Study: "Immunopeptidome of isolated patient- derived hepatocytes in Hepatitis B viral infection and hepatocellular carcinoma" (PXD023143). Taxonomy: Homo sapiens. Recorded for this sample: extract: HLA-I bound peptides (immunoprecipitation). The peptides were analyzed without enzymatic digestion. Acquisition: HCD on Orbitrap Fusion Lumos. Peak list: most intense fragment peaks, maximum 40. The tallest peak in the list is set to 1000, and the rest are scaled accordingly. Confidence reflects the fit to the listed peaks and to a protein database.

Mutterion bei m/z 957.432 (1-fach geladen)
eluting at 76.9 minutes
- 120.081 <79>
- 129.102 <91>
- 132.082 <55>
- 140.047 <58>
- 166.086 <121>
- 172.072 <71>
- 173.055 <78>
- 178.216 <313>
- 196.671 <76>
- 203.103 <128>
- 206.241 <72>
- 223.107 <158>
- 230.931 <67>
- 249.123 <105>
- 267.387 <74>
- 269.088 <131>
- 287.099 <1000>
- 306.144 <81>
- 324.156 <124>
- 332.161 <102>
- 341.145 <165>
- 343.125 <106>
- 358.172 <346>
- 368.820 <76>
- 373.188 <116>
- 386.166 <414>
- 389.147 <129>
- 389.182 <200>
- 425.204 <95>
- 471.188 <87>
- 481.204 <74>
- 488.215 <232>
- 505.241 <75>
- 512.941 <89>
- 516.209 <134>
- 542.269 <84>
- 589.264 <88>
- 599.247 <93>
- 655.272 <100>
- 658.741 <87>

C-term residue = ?
The residue is phenylalanine (F).

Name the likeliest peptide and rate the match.
DGNVFTTGF, 0.99

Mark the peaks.
  166.09 y1 +F
  223.11 y2 +G
  324.16 y3 +T
  425.20 y4 +T
  173.06 b2 +DG
  287.10 b3 +N
  386.17 b4 +V
  306.14 y3-H2O
  516.21 b5-NH3
  358.17 a4
  120.08 imm F

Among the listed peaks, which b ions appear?
b2, b3 and b4.

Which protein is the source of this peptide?
Coronin-1C (CORO1C, Q9ULV4), residues 229 to 237.

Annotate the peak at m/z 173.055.
m/z 173.055 corresponds to b2, i.e. the first 2 residues (DG), charge 1+.